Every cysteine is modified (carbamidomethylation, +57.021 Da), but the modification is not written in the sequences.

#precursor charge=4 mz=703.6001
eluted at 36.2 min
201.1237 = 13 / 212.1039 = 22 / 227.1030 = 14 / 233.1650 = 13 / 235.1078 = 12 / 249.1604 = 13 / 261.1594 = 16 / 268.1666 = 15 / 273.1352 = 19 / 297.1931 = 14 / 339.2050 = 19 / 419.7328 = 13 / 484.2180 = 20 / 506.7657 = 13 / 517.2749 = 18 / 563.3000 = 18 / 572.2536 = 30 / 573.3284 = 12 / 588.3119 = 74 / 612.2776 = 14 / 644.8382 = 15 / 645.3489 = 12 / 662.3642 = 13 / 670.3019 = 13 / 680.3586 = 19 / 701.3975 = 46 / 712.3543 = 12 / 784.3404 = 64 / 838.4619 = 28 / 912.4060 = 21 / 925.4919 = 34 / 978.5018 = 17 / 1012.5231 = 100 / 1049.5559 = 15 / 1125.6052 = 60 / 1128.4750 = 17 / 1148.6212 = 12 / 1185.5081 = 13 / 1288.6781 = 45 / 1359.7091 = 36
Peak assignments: 517.27 [y4], 588.31 [y5 +A], 701.40 [y6 +I], 838.46 [y7 +H], 419.73 [y7^2+], 925.49 [y8 +S], 1012.52 [y9 +S], 506.77 [y9^2+], 1125.61 [y10 +L], 563.30 [y10^2+], 1288.68 [y11 +Y], 644.84 [y11^2+], 1359.71 [y12 +A], 680.36 [y12^2+], 572.25 [b4], 784.34 [b6 +PD], 912.41 [b7 +Q], 1128.48 [b9 +TD], 1185.51 [b10 +G], 273.14 [a2], 201.12 [internal LS], 212.10 [internal GPG], 235.11 [internal AY], 268.17 [internal PGL], 339.21 [internal PGLA], 484.22 [internal RDPD]
Likeliest peptide: NWRDPDQTDGPGLAYLSSHIANVER (prob. 0.99)
Chemical formula: C121H183N37O41
Precursor error: +12.1 ppm
Share of listed intensity explained: 81%
Bonds covered: 14 of 24
Source protein: Gelsolin (GSN, H0VC89)
Location: 388-412
Taxon: Cavia porcellus
Observed mass: 2810.371 Da

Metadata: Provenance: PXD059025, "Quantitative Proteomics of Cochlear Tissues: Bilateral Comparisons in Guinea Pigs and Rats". Species listed for the study: Rattus norvegicus and Cavia porcellus. Experimental condition: run type: fraction series; material: cochlea (whole tissue); health: healthy; extract: SDS-PAGE in-gel trypsin digest; fraction: gel slice 3. The digestion used trypsin. Instrument and fragmentation method: Q Exactive, HCD.